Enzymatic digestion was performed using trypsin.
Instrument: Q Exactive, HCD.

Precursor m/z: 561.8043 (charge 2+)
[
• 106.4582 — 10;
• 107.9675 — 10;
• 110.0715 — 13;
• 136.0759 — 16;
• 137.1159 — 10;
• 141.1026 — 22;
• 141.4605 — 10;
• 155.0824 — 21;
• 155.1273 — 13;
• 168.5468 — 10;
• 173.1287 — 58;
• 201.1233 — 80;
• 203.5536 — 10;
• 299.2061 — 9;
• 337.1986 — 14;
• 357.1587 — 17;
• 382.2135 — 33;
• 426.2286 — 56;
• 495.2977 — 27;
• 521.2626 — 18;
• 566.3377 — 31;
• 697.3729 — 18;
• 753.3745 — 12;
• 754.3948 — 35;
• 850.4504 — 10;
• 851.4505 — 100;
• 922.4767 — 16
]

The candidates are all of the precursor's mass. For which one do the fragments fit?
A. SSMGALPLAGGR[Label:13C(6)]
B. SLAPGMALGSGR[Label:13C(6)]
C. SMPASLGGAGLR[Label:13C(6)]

Option B: SLAPGMALGSGR[Label:13C(6)]. The number of matched b and y ions is 0 for A, 9 for B and 0 for C.

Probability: 99%
Explained peaks: 382.2135: y4, 495.2977: y5, 566.3377: y6, 697.3729: y7, 754.3948: y8, 851.4505: y9, 922.4767: y10, 201.1233: b2, 426.2286: b5, 173.1287: a2, 155.0824: PG internal, 357.1587: APGM internal